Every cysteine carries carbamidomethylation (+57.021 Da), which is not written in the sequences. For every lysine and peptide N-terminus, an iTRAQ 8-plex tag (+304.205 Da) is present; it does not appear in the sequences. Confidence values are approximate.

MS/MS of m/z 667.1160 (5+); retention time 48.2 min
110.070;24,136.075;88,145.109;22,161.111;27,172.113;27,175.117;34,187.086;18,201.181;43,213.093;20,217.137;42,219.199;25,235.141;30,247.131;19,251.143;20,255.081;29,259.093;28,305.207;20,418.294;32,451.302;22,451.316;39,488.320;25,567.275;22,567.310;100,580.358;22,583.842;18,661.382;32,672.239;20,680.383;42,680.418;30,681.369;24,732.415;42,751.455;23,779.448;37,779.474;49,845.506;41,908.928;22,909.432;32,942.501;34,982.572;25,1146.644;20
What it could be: {"FDLVYVMIDDPDDQTDYHIAHHIVR": 0.90}
Theoretical neutral mass: 3330.6286 Da
Precursor error: -25.5 ppm
Intensity explained: 49%
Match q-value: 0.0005
Measured neutral mass: 3330.544 Da
Residues the ladder does not order: F1-D2, V6-D10, P11-Q14, T15-Y17, H21-V24
Marked peaks:
ion	m/z
b2	567.310
imm(Y)	136.075
b3	680.383
y6	732.415
y7	845.506
b4	779.448
y1	175.117
b5	942.501
y5	661.382
y15++ iso1	909.432
y8	982.572
y11++	681.369
imm(H)	110.070
a4	751.455
y15++	908.928
PDDQTD internal	672.239

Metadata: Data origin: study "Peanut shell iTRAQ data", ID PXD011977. The biological source of the sample is Arachis hypogaea. Experimental condition: run type: fraction series; material: shell; extract: high-pH reversed-phase peptide fraction; itraq channels: mixed treatment conditions. Enzyme: trypsin. These spectra were measured on TripleTOF 5600.